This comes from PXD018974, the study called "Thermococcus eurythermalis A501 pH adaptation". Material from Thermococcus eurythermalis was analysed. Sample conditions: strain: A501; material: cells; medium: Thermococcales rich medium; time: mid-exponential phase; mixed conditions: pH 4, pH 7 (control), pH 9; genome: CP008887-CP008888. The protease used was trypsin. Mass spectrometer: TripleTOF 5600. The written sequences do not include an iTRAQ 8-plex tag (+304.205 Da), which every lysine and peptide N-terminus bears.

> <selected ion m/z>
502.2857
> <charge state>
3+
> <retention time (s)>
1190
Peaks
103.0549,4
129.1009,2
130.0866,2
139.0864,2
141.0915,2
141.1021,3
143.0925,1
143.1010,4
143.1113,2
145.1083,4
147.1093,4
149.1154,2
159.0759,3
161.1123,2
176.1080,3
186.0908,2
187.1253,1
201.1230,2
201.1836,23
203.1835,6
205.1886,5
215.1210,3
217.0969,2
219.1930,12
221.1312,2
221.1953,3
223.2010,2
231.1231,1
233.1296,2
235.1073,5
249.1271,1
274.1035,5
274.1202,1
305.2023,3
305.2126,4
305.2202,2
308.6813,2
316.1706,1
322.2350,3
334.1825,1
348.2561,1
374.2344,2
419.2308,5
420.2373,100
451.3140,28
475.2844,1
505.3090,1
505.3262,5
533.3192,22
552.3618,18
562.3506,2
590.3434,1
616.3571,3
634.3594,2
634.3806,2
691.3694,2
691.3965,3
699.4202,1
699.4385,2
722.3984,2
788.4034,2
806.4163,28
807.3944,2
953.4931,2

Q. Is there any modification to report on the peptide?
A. No, none to report.

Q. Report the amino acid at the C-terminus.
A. Lysine (K)

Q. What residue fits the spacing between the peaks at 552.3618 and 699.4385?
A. The spacing comes out at 147.0767. That corresponds to phenylalanine (F), residue mass 147.0684.

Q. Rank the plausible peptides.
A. DITGDFTK - 99%

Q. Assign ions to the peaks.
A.
| m/z | ion |
|---|---|
| 451.3140 | y1 |
| 552.3618 | y2 |
| 699.4385 | y3 |
| 420.2373 | b1 |
| 533.3192 | b2 |
| 634.3806 | b3 |
| 691.3965 | b4 |
| 806.4163 | b5 |
| 953.4931 | b6 |
| 616.3571 | b3-H2O |
| 788.4034 | b5-H2O |
| 505.3262 | a2 |
| 159.0759 | internal-TG |
| 221.1312 | internal-FT-CO |
| 249.1271 | internal-FT |
| 274.1035 | internal-TGD |
| 305.2126 | intact tag |

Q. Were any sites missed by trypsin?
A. None present.

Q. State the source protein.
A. Small ribosomal subunit protein eS1 (rps3ae, A0A097QVS8), residues 58 to 65.